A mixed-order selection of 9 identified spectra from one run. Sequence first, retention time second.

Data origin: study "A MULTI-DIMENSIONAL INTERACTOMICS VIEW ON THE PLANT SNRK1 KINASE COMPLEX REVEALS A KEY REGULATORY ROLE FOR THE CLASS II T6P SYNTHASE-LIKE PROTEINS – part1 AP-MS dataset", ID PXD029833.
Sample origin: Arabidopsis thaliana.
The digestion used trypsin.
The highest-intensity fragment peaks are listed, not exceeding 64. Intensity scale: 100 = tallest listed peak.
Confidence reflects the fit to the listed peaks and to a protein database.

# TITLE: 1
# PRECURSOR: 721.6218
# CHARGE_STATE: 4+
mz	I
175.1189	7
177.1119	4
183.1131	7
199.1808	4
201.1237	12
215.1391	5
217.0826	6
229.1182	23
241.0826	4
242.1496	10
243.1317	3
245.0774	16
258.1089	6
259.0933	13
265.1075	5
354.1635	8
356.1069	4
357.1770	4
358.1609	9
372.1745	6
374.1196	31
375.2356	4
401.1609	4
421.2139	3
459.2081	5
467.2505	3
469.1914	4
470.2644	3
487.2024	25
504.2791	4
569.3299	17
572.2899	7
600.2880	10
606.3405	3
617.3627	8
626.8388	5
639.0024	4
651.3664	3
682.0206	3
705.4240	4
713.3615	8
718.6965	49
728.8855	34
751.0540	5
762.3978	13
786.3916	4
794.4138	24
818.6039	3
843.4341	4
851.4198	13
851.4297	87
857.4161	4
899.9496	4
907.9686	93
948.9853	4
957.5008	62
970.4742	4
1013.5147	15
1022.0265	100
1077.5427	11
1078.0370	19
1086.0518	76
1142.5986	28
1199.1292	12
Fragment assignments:
y1+: 175.1189
a2+: 201.1237
int. EI-CO: 215.1391
int. ES: 217.0826
b2+: 229.1182
int. EE-H2O: 241.0826
int. LQ: 242.1496
int. EI: 243.1317
int. DE: 245.0774
int. QE: 258.1089
int. EE: 259.0933
int. EEI-H2O: 354.1635
int. DEE-H2O: 356.1069
int. QEV: 357.1770
b3+: 358.1609
int. EEI: 372.1745
int. DEE: 374.1196
y3+: 375.2356
a4+: 459.2081
y11+++: 467.2505
b4-H2O+: 469.1914
int. LQEV: 470.2644
b4+: 487.2024
y4+: 504.2791
y9++: 569.3299
a5+: 572.2899
b5+: 600.2880
y5+: 617.3627
y10++: 626.8388
y12++: 728.8855
y13++: 794.4138
y14++: 851.4297
y15++: 907.9686
y16-NH3++: 948.9853
y16++: 957.5008
b8+: 970.4742
y17-NH3++: 1013.5147
y17++: 1022.0265
y18-NH3++: 1077.5427
y18-NH3++ isotope: 1078.0370
y18++: 1086.0518
y19++: 1142.5986
y20++: 1199.1292
Candidate: IDEEILQEVINMGFDRNHLIESLR (99%)
Retention time: 53.3 min

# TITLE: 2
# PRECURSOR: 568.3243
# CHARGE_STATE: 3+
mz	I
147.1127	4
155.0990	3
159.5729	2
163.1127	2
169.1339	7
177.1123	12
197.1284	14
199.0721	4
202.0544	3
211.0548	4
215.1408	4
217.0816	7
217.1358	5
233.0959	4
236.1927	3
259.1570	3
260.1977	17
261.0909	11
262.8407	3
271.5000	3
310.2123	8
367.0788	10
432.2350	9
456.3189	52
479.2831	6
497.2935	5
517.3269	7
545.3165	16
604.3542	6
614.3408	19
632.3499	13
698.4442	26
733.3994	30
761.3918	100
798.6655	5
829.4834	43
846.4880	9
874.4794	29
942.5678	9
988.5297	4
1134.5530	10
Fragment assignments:
y1+: 147.1127
int. PV-CO: 169.1339
int. PV: 197.1284
int. SE-H2O: 199.0721
int. SE: 217.0816
int. ME-CO: 233.0959
y2+: 260.1977
int. ME: 261.0909
int. IPV: 310.2123
b4+: 432.2350
y4+: 456.3189
a5+: 517.3269
b5+: 545.3165
a6+: 604.3542
b6-H2O+: 614.3408
b6+: 632.3499
y6+: 698.4442
a7+: 733.3994
b7+: 761.3918
y7+: 829.4834
a8+: 846.4880
b8+: 874.4794
y8+: 942.5678
b10+: 1134.5530
Candidate: RFAGLSEIMEIPVLK (99%)
Retention time: 49.8 min

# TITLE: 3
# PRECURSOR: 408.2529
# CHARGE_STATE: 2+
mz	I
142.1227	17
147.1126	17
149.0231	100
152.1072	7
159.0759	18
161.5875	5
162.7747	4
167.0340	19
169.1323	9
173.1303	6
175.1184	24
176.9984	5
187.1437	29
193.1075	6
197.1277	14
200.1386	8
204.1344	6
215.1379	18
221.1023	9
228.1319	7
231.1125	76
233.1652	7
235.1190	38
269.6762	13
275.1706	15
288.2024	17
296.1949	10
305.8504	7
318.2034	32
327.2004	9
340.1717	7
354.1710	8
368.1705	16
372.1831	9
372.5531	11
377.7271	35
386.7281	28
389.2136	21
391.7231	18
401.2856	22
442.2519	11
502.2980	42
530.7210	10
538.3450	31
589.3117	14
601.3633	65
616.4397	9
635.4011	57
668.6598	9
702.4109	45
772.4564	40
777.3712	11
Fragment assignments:
y1+: 147.1126
a2+: 187.1437
b2-H2O+: 197.1277
y2+: 204.1344
b2+: 215.1379
y3+: 275.1706
b3-H2O+: 296.1949
int. VLN: 327.2004
y4-NH3+: 372.1831
y4+: 389.2136
y5+: 502.2980
y6+: 601.3633
y7+: 702.4109
Candidate: LTVLNAGK (99%)
Retention time: 25.3 min

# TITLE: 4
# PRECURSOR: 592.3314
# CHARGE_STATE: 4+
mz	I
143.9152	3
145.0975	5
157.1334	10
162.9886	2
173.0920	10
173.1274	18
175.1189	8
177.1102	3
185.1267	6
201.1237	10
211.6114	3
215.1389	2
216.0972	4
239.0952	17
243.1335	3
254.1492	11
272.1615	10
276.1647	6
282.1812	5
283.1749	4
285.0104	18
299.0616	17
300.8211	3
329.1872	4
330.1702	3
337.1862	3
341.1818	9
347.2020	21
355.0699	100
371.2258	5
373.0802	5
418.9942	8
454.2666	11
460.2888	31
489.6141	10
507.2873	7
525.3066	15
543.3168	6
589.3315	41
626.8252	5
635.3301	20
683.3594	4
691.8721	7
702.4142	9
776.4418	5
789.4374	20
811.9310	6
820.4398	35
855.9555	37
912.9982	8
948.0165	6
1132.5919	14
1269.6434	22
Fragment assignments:
a2+: 145.0975
int. IA-CO: 157.1334
b2+: 173.0920
int. TV-CO: 173.1274
y1+: 175.1189
int. IA: 185.1267
int. TV: 201.1237
int. LE-CO: 215.1389
int. NT: 216.0972
int. LE: 243.1335
b3-H2O+: 254.1492
b3+: 272.1615
y2+: 276.1647
y3-H2O+: 329.1872
b4-H2O+: 341.1818
y3+: 347.2020
int. VSIA: 371.2258
b5-H2O+: 454.2666
y4+: 460.2888
b6-H2O+: 525.3066
b6+: 543.3168
y5+: 589.3315
y11-NH3++: 626.8252
y11++: 635.3301
y12-NH3++: 683.3594
y12++: 691.8721
y6+: 702.4142
y7+: 789.4374
y15-NH3++: 811.9310
y15++: 820.4398
y16++: 855.9555
y18++: 948.0165
y10+: 1132.5919
y11+: 1269.6434
Candidate: ATVSIAIAGSIIHNTQSLELATR (99%)
Retention time: 49.6 min

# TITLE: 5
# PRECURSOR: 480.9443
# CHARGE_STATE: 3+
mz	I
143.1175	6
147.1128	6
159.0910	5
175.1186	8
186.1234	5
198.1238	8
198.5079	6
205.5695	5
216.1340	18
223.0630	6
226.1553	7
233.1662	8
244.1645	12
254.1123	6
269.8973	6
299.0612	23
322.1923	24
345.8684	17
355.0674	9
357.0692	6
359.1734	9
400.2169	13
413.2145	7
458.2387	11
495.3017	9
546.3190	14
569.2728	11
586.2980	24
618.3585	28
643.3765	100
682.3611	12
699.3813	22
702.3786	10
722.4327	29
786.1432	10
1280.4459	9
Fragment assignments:
y1+: 147.1128
int. SK-H2O: 198.1238
int. SK: 216.1340
y2-H2O+: 226.1553
y2+: 244.1645
y6++: 322.1923
b3+: 359.1734
int. PSSK: 400.2169
b4+: 458.2387
y5+: 546.3190
b5-NH3+: 569.2728
b5+: 586.2980
y6+: 643.3765
b6-NH3+: 682.3611
b6+: 699.3813
Candidate: NPFVQLVPSSKPK (99%)
Retention time: 38.4 min

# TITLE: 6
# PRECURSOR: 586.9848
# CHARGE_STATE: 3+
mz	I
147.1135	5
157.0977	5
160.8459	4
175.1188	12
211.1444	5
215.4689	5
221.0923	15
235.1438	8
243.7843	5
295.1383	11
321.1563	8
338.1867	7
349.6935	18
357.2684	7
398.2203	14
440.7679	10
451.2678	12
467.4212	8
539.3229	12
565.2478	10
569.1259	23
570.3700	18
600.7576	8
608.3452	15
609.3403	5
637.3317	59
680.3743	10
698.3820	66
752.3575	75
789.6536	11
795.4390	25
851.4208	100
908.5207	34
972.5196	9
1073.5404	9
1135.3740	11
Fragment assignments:
b2+: 157.0977
y1+: 175.1188
int. PI: 211.1444
y2-NH3+: 321.1563
y2+: 338.1867
b7++: 349.6935
b8++: 398.2203
y3+: 451.2678
y5+: 637.3317
b7-H2O+: 680.3743
b7+: 698.3820
y6+: 752.3575
b8+: 795.4390
y7+: 851.4208
b9+: 908.5207
Candidate: VGLKGQDPIVDGELYR (99%)
Retention time: 38.9 min

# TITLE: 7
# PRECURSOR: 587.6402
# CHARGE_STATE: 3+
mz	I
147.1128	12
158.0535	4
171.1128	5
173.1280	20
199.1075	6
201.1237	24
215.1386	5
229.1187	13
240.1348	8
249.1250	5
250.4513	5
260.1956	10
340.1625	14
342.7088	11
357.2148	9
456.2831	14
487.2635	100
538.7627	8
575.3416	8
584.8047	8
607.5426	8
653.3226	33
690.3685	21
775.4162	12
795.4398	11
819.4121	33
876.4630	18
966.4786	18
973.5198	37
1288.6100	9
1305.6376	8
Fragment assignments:
y1+: 147.1128
a2+: 201.1237
b2+: 229.1187
y2+: 260.1956
int. PGGQ: 340.1625
b3+: 357.2148
b4+: 456.2831
y9-H2O++: 538.7627
y5+: 575.3416
y12++: 653.3226
y6+: 690.3685
b8+: 795.4398
y7+: 819.4121
y8+: 966.4786
y12-NH3+: 1288.6100
y12+: 1305.6376
Candidate: VEKVPGGQFEDSEVLK (99%)
Retention time: 36.2 min

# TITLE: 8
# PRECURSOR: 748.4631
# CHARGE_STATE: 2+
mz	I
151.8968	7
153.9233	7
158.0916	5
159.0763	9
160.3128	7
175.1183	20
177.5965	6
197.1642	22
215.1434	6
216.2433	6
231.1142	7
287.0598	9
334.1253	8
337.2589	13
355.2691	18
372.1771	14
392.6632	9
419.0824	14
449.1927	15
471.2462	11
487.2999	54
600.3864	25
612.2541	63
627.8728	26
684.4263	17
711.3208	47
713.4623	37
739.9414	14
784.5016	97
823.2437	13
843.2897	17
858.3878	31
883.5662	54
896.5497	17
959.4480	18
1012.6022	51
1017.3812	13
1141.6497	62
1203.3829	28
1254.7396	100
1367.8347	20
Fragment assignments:
y1-NH3+: 158.0916
y1+: 175.1183
b3-H2O+: 337.2589
b3+: 355.2691
int. LEE: 372.1771
int. LEEV: 471.2462
y4+: 487.2999
y5+: 600.3864
y11++: 627.8728
y12++: 684.4263
y6+: 713.4623
prec-NH3++: 739.9414
y7+: 784.5016
y8+: 883.5662
b8+: 896.5497
y9+: 1012.6022
y10+: 1141.6497
y11+: 1254.7396
y12+: 1367.8347
Candidate: KILEEVAIIPSKR (99%)
Retention time: 37.0 min

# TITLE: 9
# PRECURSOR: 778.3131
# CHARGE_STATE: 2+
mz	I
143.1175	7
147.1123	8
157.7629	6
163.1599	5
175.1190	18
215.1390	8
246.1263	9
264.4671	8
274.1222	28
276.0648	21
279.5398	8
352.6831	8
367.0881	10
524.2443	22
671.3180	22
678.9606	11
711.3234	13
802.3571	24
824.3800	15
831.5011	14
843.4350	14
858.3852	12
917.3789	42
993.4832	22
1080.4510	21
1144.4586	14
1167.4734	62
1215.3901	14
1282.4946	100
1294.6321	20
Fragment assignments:
y1+: 175.1190
a2+: 246.1263
b2+: 274.1222
int. C[+57.0215]D: 276.0648
y4+: 524.2443
y5+: 671.3180
y6+: 802.3571
y7+: 917.3789
y8+: 1080.4510
y9+: 1167.4734
y10+: 1282.4946
Candidate: LC[+57.0215]DSYDMFFSDR (99%)
Retention time: 43.8 min